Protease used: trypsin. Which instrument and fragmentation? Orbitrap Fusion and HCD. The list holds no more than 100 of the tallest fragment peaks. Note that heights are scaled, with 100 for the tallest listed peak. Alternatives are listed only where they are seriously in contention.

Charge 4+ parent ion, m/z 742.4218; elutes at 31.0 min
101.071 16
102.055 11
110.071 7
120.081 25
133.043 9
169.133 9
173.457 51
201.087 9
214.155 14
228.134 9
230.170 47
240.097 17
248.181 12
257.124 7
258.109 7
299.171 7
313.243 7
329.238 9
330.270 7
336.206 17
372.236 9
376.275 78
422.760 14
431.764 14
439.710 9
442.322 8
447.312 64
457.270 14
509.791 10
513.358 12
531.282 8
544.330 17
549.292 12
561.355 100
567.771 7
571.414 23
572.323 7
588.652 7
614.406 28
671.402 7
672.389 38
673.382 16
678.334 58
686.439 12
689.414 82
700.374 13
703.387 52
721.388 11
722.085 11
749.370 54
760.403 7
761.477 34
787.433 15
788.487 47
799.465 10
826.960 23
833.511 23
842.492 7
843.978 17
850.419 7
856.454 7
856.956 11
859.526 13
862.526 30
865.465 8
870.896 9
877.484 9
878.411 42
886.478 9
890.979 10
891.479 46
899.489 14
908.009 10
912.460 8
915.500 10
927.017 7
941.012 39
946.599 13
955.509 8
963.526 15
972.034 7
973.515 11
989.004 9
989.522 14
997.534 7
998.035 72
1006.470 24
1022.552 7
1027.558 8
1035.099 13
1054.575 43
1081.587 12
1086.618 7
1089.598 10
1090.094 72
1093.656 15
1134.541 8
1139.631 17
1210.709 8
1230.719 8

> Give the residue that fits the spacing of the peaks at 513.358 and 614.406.
The distance between the peaks is 101.048, which fits the residue mass of threonine (T), 101.048.

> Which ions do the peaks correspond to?
immonium Q = 101.07, immonium E = 102.06, immonium F = 120.08, immonium C(cam) = 133.04, int NL = 228.13, tag ion = 230.17, int NLA = 299.17, b1 = 329.24, y1 = 376.28, b2 = 442.32, y2 = 447.31, b3 = 513.36, y3-NH3 = 544.33, y3 = 561.36, b4 = 614.41, y4-H2O = 671.40, y4-NH3 = 672.39, y4 = 689.41, b5 = 761.48, y5 = 788.49, b11++ = 826.96, y6-NH3 = 842.49, y6 = 859.53, b6 = 862.53, b12++ = 891.48, b13++ = 941.01, b14-NH3++ = 989.52, b14++ = 998.04, b7 = 1022.55, b15++ = 1054.58, b16-NH3++ = 1081.59, b16++ = 1090.09, b17++ = 1139.63

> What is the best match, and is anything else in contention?
[TMT6plex]-VIATFTC[Carbamidomethyl]SGEK[TMT6plex]EVNLAVQNAK[TMT6plex] (high, 99%)

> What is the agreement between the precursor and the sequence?
The m/z should be 742.4202 in theory, so the error is +2.2 ppm.

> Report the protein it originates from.
4-trimethylaminobutyraldehyde dehydrogenase (ALDH9A1, P49189), residues 39 to 59.

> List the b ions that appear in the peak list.
b1, b2, b3, b4, b5, b6, b7, b11, b12, b13, b14, b15, b16 and b17.

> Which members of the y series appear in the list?
y1, y2, y3, y4, y5 and y6.